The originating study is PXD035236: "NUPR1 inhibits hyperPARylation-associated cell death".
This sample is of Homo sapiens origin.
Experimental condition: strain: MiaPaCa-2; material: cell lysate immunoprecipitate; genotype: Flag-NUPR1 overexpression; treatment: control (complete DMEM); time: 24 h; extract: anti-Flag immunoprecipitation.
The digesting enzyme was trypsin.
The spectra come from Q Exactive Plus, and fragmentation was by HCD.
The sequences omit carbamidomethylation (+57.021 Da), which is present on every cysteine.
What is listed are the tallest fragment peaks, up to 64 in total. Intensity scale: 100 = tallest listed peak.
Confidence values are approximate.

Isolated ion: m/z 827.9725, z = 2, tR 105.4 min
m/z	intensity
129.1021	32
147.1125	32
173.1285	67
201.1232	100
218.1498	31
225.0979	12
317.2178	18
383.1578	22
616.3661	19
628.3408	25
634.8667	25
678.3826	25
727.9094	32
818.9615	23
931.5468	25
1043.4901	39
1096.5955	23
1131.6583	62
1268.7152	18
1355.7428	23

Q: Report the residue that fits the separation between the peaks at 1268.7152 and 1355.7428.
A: Delta = 87.0276; match: serine (S) (residue mass 87.0320).

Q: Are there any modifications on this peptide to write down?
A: No modification to report.

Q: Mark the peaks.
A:
147.11	y(1) +K
218.15	y(2) +A
317.22	y(3) +V
616.37	y(6) +GLE
931.55	y(9) +TTL
1131.66	y(11) +SL
1268.72	y(12) +H
634.87	y(12)++
1355.74	y(13) +S
678.38	y(13)++
727.91	y(14)++ +V
201.12	b(2) +TV
1096.60	b(11)
129.10	y(1)-H2O
173.13	a(2)
818.96	precursor-H2O++
225.10	internal-SH

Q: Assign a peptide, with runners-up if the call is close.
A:
1. TVVSHSLTTLGLEVAK - confident, 99%